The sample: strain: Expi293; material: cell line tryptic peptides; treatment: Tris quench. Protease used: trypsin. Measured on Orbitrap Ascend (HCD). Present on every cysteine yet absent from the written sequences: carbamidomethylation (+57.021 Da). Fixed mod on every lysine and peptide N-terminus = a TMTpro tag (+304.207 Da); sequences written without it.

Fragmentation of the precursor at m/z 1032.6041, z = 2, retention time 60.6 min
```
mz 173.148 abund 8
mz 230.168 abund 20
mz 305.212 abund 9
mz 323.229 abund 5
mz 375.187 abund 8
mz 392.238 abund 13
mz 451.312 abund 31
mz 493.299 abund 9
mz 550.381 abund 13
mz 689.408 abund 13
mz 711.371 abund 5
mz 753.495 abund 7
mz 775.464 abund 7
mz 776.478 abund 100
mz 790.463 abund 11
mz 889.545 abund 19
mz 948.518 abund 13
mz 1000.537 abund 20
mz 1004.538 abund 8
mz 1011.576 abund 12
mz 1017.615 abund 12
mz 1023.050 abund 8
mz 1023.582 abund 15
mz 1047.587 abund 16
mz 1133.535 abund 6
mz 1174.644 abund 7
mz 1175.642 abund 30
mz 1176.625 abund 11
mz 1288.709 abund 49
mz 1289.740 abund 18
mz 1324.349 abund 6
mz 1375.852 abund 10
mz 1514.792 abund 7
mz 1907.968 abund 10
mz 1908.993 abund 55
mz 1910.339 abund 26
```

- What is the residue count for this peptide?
  14 amino acid residues.

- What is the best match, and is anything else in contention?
  STPVTSAVQIPEVK
Certainty: very strong
Alternatives: none close

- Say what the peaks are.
  cleaved tag = 305.21; b1 = 392.24; y1 = 451.31; y2 = 550.38; b4 = 689.41; y4 = 776.48; b5 = 790.46; y5 = 889.55; b7 = 948.52; y6 = 1017.62; prec-H2O²⁺ = 1023.58; b8 = 1047.59; b9 = 1175.64; b10 = 1288.71

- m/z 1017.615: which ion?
  For m/z 1017.615, the assignment is y6: the last 6 residues (QIPEVK), charge 1+.

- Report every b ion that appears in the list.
  b1, b4, b5, b7, b8, b9 and b10.

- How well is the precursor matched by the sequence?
  Calculated m/z: 1032.6135; error: -9.1 ppm.